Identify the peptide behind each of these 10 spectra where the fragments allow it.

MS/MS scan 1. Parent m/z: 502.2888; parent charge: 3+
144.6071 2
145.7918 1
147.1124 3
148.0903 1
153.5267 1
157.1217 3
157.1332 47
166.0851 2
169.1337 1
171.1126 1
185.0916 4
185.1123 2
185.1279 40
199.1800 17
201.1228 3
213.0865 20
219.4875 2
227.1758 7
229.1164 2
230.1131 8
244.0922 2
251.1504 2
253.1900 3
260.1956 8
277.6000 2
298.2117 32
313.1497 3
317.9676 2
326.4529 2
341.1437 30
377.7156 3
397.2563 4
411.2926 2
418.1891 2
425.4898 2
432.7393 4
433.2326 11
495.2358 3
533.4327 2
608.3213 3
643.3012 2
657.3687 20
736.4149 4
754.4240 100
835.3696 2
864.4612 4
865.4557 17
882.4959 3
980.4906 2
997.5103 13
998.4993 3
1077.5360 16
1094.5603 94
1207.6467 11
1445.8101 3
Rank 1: ALLLPDQPPYHLK [very high, 99%]
Mods: none
Error: -0.3 ppm
Bonds covered: 9 of 12
Neutral mass: 1503.845 Da
Explained peaks: y1 at 147.1124 | a2 at 157.1332 | PD-CO internal at 185.0916 | b2 at 185.1279 | LL-CO internal at 199.1800 | PD internal at 213.0865 | LL internal at 227.1758 | DQ internal at 244.0922 | HL internal at 251.1504 | y2 at 260.1956 | b3 at 298.2117 | PDQ internal at 341.1437 | y6(2+) at 377.7156 | y3 at 397.2563 | b4 at 411.2926 | y7-NH3(2+) at 433.2326 | PPYH internal at 495.2358 | PPYHL internal at 608.3213 | y5 at 657.3687 | y6 at 754.4240 | y7-NH3 at 865.4557 | y8-NH3 at 980.4906 | y8 at 997.5103 | y9-NH3 at 1077.5360 | y9 at 1094.5603 | y10 at 1207.6467

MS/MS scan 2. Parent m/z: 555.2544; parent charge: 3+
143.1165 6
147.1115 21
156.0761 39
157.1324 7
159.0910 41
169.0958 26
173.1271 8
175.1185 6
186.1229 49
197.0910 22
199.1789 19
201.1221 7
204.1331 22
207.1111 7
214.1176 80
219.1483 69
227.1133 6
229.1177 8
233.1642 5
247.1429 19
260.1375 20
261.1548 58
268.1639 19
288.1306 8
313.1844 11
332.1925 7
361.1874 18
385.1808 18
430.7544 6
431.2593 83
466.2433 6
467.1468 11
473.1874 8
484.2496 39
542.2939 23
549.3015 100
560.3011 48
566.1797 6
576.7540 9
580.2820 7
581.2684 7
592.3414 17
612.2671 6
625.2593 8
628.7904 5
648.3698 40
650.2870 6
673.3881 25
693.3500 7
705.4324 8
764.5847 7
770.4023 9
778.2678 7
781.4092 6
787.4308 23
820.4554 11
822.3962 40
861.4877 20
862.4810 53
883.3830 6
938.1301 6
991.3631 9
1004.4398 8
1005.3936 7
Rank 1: VNVEAPDVNLEGLGGK with an iron(III) ion in place of three protons (+52.911 Da); the site is not settled [high, 90%]
Neutral mass: 1662.741 Da
Explained peaks: y1 at 147.1115 | a2 at 186.1229 | b2-NH3 at 197.0910 | y2 at 204.1331 | b2 at 214.1176 | y3 at 261.1548 | b3 at 313.1844 | y5 at 431.2593 | y6-H2O at 542.2939 | y6 at 560.3011 | b5 at 566.1797 | y7 at 673.3881 | y8-NH3 at 770.4023 | b7 at 778.2678 | y8 at 787.4308 | b9 at 991.3631

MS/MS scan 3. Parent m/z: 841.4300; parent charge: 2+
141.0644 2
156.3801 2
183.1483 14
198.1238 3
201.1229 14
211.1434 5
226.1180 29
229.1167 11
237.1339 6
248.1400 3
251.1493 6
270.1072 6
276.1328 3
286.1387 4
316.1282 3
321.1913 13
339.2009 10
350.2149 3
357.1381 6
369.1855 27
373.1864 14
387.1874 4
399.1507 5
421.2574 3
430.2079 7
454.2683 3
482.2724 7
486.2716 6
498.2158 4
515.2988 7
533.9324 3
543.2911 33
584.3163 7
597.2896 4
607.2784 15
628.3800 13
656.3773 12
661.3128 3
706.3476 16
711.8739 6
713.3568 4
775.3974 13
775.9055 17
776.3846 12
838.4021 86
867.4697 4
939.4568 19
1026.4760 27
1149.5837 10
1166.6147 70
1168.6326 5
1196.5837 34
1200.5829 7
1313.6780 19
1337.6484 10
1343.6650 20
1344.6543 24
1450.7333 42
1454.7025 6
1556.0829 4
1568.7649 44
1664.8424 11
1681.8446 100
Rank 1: LPQFGISTPGSDLHVN [very high, 99%]
Mods: none
Error: -1.0 ppm
Bonds covered: 13 of 15
Neutral mass: 1680.845 Da
Explained peaks: a2 at 183.1483 | PQ-CO internal at 198.1238 | IS internal at 201.1229 | b2 at 211.1434 | PQ internal at 226.1180 | DL internal at 229.1167 | HV internal at 237.1339 | QF-CO internal at 248.1400 | LH internal at 251.1493 | QF internal at 276.1328 | STP internal at 286.1387 | b3-H2O at 321.1913 | b3 at 339.2009 | LHV internal at 350.2149 | PGSD internal at 357.1381 | y3 at 369.1855 | PQF internal at 373.1864 | PQFG internal at 430.2079 | y4 at 482.2724 | b4 at 486.2716 | a5 at 515.2988 | b5 at 543.2911 | y5 at 597.2896 | PGSDLH internal at 607.2784 | a6 at 628.3800 | b6 at 656.3773 | b15(2+) at 775.3974 | b15(2+) 13C at 775.9055 | y15-NH3(2+) at 776.3846 | y8 at 838.4021 | y9 at 939.4568 | y10 at 1026.4760 | y12 at 1196.5837 | b12 at 1200.5829 | b13 at 1313.6780 | y13 at 1343.6650 | b14 at 1450.7333 | y14-NH3 at 1454.7025 | y15 at 1568.7649 | precursor at 1681.8446

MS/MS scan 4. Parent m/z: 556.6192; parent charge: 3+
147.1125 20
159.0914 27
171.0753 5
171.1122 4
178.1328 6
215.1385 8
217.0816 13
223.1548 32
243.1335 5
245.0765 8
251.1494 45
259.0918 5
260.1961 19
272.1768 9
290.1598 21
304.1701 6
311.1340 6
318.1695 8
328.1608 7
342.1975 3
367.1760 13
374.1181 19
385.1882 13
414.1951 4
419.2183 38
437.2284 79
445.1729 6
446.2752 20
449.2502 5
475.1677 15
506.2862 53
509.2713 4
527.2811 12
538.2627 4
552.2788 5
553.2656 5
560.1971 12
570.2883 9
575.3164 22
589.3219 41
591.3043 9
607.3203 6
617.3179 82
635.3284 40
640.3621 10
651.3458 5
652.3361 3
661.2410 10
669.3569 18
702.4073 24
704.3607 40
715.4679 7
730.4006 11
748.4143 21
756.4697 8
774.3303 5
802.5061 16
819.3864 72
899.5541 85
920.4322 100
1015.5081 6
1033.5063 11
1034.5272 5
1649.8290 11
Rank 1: HIWPTLTDEEWIK [very high, 99%]
Mods: none
Error: +0.2 ppm
Bonds covered: 10 of 12
Neutral mass: 1666.836 Da
Explained peaks: y1 at 147.1125 | immonium W at 159.0914 | TL internal at 215.1385 | TD internal at 217.0816 | a2 at 223.1548 | DE internal at 245.0765 | b2 at 251.1494 | EE internal at 259.0918 | y2 at 260.1961 | b5(2+) at 318.1695 | WPT-H2O internal at 367.1760 | DEE internal at 374.1181 | WPT internal at 385.1882 | b3-H2O at 419.2183 | b3 at 437.2284 | EEW internal at 445.1729 | y3 at 446.2752 | TDEE internal at 475.1677 | b9-H2O(2+) at 538.2627 | DEEW internal at 560.1971 | y4 at 575.3164 | b5-H2O at 617.3179 | b5 at 635.3284 | y5 at 704.3607 | b6-H2O at 730.4006 | b6 at 748.4143 | y6 at 819.3864 | y7 at 920.4322 | y8-H2O at 1015.5081

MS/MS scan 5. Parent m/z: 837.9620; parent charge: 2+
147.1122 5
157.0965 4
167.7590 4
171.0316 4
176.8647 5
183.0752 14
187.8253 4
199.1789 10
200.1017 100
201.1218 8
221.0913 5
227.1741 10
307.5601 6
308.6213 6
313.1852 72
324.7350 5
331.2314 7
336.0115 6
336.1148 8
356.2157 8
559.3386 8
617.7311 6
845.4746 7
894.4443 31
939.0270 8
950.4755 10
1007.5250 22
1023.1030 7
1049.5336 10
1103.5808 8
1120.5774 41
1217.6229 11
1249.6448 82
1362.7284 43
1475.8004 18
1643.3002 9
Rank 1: AQIIELLC(cys)IVEALK [high, 85%]
Mods: cysteinylation on C8
Error: -0.1 ppm
Bonds covered: 8 of 13
Neutral mass: 1673.909 Da
Explained peaks: y1 at 147.1122 | b2-NH3 at 183.0752 | II-CO internal at 199.1789 | b2 at 200.1017 | II internal at 227.1741 | b3 at 313.1852 | y3 at 331.2314 | IIE internal at 356.2157 | y5 at 559.3386 | y7 at 894.4443 | y8 at 1007.5250 | y9-NH3 at 1103.5808 | y10 at 1249.6448 | y11 at 1362.7284 | y12 at 1475.8004

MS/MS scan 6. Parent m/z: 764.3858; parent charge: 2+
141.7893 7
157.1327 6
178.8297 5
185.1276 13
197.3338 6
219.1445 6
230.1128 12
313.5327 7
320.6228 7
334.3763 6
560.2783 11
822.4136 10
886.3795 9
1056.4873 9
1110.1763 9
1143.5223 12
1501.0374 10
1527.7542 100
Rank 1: ALLSSAVDHGSDEVK [high, 90%]
Mods: none
Error: -0.4 ppm
Bonds covered: 4 of 14
Neutral mass: 1526.757 Da
Explained peaks: a2 at 157.1327 | b2 at 185.1276 | y8 at 886.3795 | y10 at 1056.4873 | y11 at 1143.5223

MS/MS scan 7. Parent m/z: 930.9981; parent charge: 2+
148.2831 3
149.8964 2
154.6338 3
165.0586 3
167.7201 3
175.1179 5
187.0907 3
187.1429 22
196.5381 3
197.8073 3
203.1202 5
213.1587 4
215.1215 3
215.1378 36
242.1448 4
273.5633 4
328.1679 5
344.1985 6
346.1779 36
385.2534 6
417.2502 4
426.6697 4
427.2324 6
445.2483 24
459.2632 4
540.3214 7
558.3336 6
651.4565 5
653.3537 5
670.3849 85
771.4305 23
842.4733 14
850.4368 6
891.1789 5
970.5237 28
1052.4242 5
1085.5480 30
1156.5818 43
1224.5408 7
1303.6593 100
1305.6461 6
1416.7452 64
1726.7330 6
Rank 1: TIMVLFADQATPTSPIR [very high, 99%]
Mods: none
Error: +0.1 ppm
Bonds covered: 12 of 16
Neutral mass: 1859.982 Da
Explained peaks: y1 at 175.1179 | a2 at 187.1429 | VL internal at 213.1587 | b2 at 215.1378 | b3-H2O at 328.1679 | IMV internal at 344.1985 | b3 at 346.1779 | y3 at 385.2534 | a4 at 417.2502 | b4-H2O at 427.2324 | b4 at 445.2483 | b5-H2O at 540.3214 | b5 at 558.3336 | y6-NH3 at 653.3537 | y6 at 670.3849 | y7 at 771.4305 | y8 at 842.4733 | y9 at 970.5237 | y10 at 1085.5480 | y11 at 1156.5818 | y12 at 1303.6593 | y13 at 1416.7452

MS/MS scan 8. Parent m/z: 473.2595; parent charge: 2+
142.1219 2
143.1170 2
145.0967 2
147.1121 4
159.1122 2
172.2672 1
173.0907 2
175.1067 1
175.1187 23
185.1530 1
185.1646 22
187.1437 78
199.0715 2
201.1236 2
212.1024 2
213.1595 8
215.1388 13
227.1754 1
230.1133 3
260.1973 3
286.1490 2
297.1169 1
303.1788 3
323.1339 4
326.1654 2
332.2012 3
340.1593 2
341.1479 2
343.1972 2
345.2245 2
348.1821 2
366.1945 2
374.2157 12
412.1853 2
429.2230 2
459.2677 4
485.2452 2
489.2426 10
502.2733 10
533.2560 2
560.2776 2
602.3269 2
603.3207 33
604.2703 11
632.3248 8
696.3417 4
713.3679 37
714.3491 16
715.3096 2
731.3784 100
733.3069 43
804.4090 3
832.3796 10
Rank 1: TIQTQAQR [very high, 99%]
Mods: none
Error: +0.5 ppm
Bonds covered: 6 of 7
Neutral mass: 944.504 Da
Explained peaks: y1 at 175.1187 | a2 at 187.1437 | QT-H2O internal at 212.1024 | b2 at 215.1388 | QT internal at 230.1133 | y2-NH3 at 286.1490 | y2 at 303.1788 | b3 at 343.1972 | y6(2+) at 366.1945 | y3 at 374.2157 | y4-NH3 at 485.2452 | y4 at 502.2733 | y5 at 603.3207 | y6-H2O at 713.3679 | y6-NH3 at 714.3491 | y6 at 731.3784

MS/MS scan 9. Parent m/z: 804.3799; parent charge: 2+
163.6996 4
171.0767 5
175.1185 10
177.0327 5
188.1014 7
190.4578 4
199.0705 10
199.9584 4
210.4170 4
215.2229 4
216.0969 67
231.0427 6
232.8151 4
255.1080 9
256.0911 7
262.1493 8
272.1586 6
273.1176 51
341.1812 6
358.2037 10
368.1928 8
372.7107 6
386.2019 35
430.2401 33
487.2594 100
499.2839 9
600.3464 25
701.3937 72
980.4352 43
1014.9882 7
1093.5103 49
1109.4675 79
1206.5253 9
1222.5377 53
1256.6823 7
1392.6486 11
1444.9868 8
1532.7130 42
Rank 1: NTGIIC(gsh)TIGPASR [high, 90%]
Mods: glutathionylation on C6
Error: +0.6 ppm
Bonds covered: 10 of 12
Neutral mass: 1606.745 Da
Explained peaks: y1 at 175.1185 | a2 at 188.1014 | b2-NH3 at 199.0705 | b2 at 216.0969 | b3-H2O at 255.1080 | b3-NH3 at 256.0911 | y2 at 262.1493 | TGI internal at 272.1586 | b3 at 273.1176 | b4-H2O at 368.1928 | b4 at 386.2019 | y4 at 430.2401 | y5 at 487.2594 | b5 at 499.2839 | y6 at 600.3464 | y7 at 701.3937 | y8 at 1109.4675 | y9 at 1222.5377 | y11 at 1392.6486

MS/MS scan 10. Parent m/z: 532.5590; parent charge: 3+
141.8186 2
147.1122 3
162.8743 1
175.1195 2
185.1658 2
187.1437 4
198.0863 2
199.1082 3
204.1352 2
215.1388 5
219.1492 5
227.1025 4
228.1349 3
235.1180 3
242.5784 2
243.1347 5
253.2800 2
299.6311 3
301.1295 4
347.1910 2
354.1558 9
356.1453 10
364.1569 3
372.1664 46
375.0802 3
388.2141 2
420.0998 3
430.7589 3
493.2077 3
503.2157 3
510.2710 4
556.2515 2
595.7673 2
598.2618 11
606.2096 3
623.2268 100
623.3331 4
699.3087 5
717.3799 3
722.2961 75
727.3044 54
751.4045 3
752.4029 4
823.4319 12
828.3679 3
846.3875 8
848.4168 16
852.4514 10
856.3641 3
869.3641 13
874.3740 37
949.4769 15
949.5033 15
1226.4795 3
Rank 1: no peptide assigned
Neutral mass: 1594.655 Da

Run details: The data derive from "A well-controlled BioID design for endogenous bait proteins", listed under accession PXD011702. Derived from Homo sapiens. Protein digestion was performed with trypsin. The spectra were recorded on Q Exactive. Note that fragments of known charge are reported as if singly charged.